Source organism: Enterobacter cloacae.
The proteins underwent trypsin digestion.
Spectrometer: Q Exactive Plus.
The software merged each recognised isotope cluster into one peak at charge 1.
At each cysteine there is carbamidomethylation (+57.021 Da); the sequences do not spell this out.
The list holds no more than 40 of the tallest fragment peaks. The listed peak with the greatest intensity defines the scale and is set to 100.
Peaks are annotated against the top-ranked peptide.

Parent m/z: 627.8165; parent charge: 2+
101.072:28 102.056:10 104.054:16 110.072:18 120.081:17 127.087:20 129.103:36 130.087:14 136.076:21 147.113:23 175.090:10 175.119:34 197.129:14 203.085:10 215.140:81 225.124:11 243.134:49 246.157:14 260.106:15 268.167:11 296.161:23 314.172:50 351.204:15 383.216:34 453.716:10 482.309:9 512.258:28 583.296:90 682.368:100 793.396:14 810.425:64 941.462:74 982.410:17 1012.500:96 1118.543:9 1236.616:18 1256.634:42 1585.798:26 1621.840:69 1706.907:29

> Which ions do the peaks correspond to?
{"175.119": "y1+ +R", "246.157": "y2+ +A", "383.216": "y3+ +H", "512.258": "y4+ +E", "583.296": "y5+ +A", "682.368": "y6+ +V", "810.425": "y7+ +Q", "941.462": "y8+ +M", "1012.500": "y9+ +A", "243.134": "b2+ +EL", "314.172": "b3+ +A", "793.396": "y7-NH3+", "225.124": "b2-H2O+", "296.161": "b3-H2O+", "102.056": "a1+", "215.140": "a2+", "175.090": "int(AM-CO)", "203.085": "int(AM)", "260.106": "int(MQ)", "101.072": "imm Q", "104.054": "imm M", "110.072": "imm H"}

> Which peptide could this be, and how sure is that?
ELAMQVAEHAR
Assignment confidence: 0.99

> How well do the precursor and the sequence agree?
The deviation from the calculated m/z of 627.8166 is -0.2 ppm.

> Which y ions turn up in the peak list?
y1, y2, y3, y4, y5, y6, y7, y8 and y9.